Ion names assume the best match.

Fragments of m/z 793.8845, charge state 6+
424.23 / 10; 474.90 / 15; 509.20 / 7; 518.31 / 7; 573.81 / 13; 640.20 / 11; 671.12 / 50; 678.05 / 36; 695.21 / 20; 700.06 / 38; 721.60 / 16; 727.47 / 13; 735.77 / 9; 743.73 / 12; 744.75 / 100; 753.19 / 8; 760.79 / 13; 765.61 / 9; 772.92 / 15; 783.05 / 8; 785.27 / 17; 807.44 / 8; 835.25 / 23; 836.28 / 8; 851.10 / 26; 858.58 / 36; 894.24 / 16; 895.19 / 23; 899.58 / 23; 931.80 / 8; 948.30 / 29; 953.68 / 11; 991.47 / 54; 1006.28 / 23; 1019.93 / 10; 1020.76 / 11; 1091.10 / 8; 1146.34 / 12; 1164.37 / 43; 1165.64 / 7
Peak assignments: 518.31 = b8^2, 678.05 = y9^2, 727.47 = y10^2, 744.75 = b13^2, 807.44 = y11^2, 835.25 = b6, 836.28 = b6 iso1, 858.58 = y20^3, 948.30 = b7, 1091.10 = y26^3, 1146.34 = b9-H2O, 1164.37 = b9, 1165.64 = y18-H2O^2
Leading candidate: (tmt)-AMC(cam)GGELSEPAGVVLSPDWPQSYSPGQDC(cam)VWGLHVQEEK(tmt) (prob. 90%)
Modified residues: a TMT 6/10/11-plex tag on the N-terminus, carbamidomethylation on C3, carbamidomethylation on C29 and a TMT 6/10/11-plex tag on K39
Precursor error: +0.6 ppm
Bonds covered: 9 of 38
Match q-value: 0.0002
Precursor neutral mass: 4757.263 Da
Order not shown by the fragments: A1-E6, P10-V13, V14-W19, P20-D28, W31-K39

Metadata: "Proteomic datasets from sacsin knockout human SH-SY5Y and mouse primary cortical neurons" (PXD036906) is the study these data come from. This one is from Mus musculus. Enzymatic digestion was performed using trypsin. Peptide fragmentation: CID. Fragment tolerance: 0.5 m/z.